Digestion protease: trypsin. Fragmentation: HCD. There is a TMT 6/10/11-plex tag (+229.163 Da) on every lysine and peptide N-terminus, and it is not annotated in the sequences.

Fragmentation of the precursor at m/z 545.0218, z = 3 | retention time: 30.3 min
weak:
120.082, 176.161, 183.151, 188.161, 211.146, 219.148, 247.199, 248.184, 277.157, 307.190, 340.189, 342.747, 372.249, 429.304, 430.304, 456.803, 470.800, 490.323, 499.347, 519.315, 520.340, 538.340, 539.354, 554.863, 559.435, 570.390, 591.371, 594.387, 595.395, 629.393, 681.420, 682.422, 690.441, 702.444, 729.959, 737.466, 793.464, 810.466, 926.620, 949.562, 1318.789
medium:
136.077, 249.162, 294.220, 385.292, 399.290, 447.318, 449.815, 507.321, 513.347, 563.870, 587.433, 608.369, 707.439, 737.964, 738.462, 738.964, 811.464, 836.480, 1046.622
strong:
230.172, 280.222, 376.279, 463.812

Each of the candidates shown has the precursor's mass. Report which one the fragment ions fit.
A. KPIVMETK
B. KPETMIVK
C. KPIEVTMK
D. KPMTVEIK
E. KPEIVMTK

C. The counts of b and y ions that match are 9 for A, 7 for B, 16 for C, 7 for D and 12 for E.

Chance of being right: 99%
Ion assignments: 230.172 cleaved tag; 294.220 b1²⁺; 340.189 internal-PIE; 342.747 b2²⁺; 376.279 y1; 399.290 b3²⁺; 463.812 b4²⁺; 507.321 y2; 513.347 b5²⁺; 554.863 b6-H2O²⁺; 559.435 a1; 563.870 b6²⁺; 587.433 b1; 608.369 y3; 629.393 b7²⁺; 707.439 y4; 836.480 y5; 926.620 b4; 949.562 y6; 1046.622 y7